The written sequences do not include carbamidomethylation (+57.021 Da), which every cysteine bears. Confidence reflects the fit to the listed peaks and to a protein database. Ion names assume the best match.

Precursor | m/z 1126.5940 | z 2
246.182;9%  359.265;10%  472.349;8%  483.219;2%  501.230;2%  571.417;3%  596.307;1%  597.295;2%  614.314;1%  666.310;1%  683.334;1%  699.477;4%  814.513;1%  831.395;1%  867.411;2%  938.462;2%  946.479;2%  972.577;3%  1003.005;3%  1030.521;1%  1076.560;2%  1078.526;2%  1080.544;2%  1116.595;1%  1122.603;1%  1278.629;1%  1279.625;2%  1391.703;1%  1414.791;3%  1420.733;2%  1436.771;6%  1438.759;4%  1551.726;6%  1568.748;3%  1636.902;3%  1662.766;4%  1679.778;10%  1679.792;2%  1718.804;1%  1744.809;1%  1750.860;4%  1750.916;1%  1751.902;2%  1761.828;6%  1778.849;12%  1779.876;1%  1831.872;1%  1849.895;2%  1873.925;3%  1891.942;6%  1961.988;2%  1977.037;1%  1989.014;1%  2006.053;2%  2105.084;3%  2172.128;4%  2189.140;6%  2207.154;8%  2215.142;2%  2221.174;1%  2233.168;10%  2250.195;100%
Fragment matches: none
Putative peptide: none found
Precursor neutral mass: 2251.173 Da

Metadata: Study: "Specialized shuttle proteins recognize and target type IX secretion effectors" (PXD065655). The material is from Flavobacterium johnsoniae. Sample conditions: strain: CJ1827 (streptomycin-resistant derivative of ATCC 17061); material: cell lysate; medium: Casitone Yeast Extract (CYE); extract: anti-GFP co-immunoprecipitation after DSSO cross-linking. Peptides were produced with trypsin as the protease. Mass spectrometer: Q Exactive Plus. Multiply charged fragments may be listed at their singly charged m/z, since the data were charge-deconvoluted.